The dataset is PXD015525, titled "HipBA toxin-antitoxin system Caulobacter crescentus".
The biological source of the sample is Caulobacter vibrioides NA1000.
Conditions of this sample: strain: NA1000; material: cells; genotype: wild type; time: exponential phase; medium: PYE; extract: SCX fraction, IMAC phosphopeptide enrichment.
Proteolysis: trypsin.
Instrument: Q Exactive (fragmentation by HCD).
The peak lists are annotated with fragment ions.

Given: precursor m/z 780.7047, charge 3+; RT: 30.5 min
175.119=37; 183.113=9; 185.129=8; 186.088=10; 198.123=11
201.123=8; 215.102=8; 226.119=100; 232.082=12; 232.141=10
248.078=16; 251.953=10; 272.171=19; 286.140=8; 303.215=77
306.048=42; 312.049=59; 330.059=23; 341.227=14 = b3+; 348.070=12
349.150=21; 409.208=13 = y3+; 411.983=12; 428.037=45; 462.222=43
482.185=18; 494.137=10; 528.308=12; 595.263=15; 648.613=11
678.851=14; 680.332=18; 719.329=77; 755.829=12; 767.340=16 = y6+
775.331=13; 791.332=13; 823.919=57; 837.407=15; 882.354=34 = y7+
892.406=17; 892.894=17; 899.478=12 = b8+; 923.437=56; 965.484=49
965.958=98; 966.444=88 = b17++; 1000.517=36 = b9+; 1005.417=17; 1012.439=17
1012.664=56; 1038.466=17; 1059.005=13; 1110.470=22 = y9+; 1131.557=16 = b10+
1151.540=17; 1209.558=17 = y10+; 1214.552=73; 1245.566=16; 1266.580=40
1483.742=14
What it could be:
1) RLAPQFGETMVDLDGWDFDK (90%)
Modified residues: none
Chemical formula: C105H154N26O33S
Error: +1.3 ppm
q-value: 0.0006
Protein match: Zn-dependent hydrolase, glyoxalase II family (CCNA_00483, A0A0H3C6Y7)
Species: Caulobacter vibrioides
Order not shown by the fragments: R1-A3, P4-E8, D12-L13, G15-D17, F18-K20